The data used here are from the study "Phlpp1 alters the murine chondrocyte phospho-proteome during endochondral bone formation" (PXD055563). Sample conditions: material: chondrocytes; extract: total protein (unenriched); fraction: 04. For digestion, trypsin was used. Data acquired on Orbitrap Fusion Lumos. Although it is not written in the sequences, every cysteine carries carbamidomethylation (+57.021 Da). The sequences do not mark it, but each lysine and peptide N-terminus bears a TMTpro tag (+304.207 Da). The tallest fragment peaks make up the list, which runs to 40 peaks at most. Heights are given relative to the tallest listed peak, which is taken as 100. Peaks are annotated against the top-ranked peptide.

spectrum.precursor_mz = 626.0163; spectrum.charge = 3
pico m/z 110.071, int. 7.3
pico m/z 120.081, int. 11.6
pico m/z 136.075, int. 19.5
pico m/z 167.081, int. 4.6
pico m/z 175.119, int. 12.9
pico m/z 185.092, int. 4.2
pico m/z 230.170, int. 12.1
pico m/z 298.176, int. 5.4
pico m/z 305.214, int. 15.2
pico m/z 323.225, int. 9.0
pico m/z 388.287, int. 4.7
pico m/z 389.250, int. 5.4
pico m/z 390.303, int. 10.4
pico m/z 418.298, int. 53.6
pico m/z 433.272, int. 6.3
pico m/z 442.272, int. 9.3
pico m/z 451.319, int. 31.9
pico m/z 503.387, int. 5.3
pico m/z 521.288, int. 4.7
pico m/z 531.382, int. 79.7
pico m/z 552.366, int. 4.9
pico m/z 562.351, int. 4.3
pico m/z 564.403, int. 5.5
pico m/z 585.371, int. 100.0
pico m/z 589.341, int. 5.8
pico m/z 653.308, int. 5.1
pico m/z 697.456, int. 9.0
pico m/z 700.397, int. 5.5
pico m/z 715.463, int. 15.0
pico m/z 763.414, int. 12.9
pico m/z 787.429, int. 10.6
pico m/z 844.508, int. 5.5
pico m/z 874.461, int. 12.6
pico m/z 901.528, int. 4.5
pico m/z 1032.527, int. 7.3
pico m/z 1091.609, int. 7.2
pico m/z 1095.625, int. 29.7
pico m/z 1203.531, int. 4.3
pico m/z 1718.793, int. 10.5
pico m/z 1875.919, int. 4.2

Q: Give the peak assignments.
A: [(175.119, "y1+ +R"), (389.250, "y3+ +TL"), (585.371, "y5+ +PV"), (700.397, "y6+ +D"), (787.429, "y7+ +S"), (874.461, "y8+ +S"), (1032.527, "y10+ +GT"), (418.298, "b1+ +L"), (531.382, "b2+ +L"), (715.463, "b4+ +PS"), (844.508, "b5+ +E"), (901.528, "b6+ +G"), (697.456, "b4-H2O+"), (390.303, "a1+"), (503.387, "a2+"), (167.081, "PS-H2O internal"), (185.092, "PS internal"), (298.176, "LPS internal"), (305.214, "cleaved tag")]

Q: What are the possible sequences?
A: LLPSEGTSSDPVTLR (prob. 0.99)